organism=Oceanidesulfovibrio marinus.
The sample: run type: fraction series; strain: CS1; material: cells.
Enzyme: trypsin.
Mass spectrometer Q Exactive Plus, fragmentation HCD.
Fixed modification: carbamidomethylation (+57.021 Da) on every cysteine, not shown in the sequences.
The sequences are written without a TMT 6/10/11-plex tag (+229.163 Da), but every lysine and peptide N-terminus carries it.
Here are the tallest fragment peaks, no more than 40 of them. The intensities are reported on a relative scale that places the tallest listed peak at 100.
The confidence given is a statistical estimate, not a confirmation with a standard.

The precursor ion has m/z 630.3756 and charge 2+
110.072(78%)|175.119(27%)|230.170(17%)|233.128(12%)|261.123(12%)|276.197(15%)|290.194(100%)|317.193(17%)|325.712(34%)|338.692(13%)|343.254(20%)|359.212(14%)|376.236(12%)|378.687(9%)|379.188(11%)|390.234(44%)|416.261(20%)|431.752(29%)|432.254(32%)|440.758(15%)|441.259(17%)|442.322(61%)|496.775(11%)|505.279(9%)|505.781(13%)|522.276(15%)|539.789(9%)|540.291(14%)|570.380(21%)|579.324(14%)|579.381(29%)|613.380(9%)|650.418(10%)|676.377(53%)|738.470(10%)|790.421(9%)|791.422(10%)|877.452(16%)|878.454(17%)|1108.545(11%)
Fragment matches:
570.380	y3
738.470	y5
359.212	b1
522.276	b2
230.170	cleaved tag
Best candidate: EYPAPPK [90%]
Modifications: only the fixed ones | Elemental formula: C54[13C]8H96N10[15N]2O15 | Explained intensity: 9% | Bond coverage: 3 of 6